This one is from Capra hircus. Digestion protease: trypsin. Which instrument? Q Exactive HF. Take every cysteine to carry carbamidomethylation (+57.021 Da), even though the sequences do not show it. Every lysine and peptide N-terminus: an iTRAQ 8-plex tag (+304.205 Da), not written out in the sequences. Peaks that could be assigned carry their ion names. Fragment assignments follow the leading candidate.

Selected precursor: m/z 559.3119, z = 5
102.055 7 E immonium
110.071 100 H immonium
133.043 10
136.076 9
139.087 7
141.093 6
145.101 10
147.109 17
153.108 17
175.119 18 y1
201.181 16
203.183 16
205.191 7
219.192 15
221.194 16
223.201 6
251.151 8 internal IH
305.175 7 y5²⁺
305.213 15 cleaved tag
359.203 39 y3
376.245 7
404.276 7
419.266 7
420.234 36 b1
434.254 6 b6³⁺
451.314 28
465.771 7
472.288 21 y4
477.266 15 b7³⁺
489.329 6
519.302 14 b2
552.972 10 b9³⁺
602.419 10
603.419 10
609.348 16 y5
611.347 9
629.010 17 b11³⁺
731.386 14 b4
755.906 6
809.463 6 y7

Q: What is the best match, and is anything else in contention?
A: DVPDHKELNLDVSIHLPSR, secure

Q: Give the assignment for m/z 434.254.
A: What appears at m/z 434.254 is b6³⁺, namely the first 6 residues (DVPDHK), charge 3+.